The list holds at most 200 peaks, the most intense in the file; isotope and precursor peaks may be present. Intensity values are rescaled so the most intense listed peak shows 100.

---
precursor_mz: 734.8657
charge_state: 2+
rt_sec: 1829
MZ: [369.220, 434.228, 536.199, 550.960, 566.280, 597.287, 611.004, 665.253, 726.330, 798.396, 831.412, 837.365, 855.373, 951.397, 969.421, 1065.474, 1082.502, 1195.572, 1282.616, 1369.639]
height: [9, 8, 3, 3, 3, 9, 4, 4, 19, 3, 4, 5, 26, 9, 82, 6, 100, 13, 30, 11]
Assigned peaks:
1082.502  y9
969.421  y8
1282.616  y11
855.373  y7
726.330  y6
1195.572  y10
1369.639  y12
951.397  y8-H2O
597.287  y5
434.228  y4
1065.474  y9-NH3
837.365  y7-H2O
536.199  internal NEEY
Candidate: VSSILNEEYEASK
Conf.: 99%
Modified residues: none
Precursor mass error: +5.1 ppm
Precursor neutral mass: 1467.717 Da
Order not fixed by the main ion series: E10-K13

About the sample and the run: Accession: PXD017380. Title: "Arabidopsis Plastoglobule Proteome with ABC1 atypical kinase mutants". Sample species: Arabidopsis thaliana. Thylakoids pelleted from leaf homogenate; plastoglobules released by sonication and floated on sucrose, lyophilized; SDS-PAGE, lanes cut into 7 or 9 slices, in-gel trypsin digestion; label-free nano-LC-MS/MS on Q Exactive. Recorded for this sample: strain: Col-0; time: 2.5 weeks growth; medium: soil, 16 hour photoperiod. Digestion: trypsin. The measurements were made on Q Exactive.